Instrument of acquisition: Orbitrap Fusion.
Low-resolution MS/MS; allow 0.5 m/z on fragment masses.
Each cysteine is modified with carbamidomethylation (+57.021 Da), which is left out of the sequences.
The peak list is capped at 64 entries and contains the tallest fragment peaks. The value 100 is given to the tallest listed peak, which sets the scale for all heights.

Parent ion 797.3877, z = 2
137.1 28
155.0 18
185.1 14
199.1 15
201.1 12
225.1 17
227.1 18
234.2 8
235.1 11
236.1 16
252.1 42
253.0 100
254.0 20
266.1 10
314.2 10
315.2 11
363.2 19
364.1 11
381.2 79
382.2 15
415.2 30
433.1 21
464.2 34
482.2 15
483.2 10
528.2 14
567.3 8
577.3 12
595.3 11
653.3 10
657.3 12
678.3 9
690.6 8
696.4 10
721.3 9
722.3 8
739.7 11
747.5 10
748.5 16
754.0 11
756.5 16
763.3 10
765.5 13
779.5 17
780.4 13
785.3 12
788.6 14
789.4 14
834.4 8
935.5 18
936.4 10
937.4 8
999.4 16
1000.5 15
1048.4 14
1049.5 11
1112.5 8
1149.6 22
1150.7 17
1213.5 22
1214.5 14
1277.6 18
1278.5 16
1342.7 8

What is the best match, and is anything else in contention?
DHQTITIQEM[Oxidation]PEK[Label:13C(6)15N(2)] (prob. 98%)

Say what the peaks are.
| m/z | ion |
|---|---|
| 137.1 | y(1)-H2O |
| 155.0 | y(1) |
| 225.1 | a(2) |
| 235.1 | b(2)-H2O |
| 253.0 | b(2) |
| 266.1 | y(2)-H2O |
| 363.2 | y(3)-H2O or b(3)-H2O |
| 381.2 | y(3) |
| 382.2 | y(3) iso1 |
| 464.2 | b(4)-H2O |
| 482.2 | b(4) |
| 528.2 | y(4) |
| 567.3 | a(5) |
| 577.3 | b(5)-H2O |
| 595.3 | b(5) |
| 657.3 | y(5) |
| 678.3 | b(6)-H2O |
| 696.4 | b(6) |
| 785.3 | y(6) |
| 788.6 | prec-H2O^2 |
| 999.4 | y(8) |
| 1048.4 | b(9)-H2O |
| 1112.5 | y(9) |
| 1213.5 | b(10) or y(10) |

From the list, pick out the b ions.
b2, b4, b5 and b6.

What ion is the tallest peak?
The peak at m/z 253.0 comes from b(2), that is, the first 2 residues (DH), charge 1+.

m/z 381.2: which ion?
Identity of m/z 381.2: y(3) - the last 3 residues (PEK), charge 1+.

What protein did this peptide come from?
DNA replication licensing factor MCM3 (MCM3, P25205), residues 195 to 207.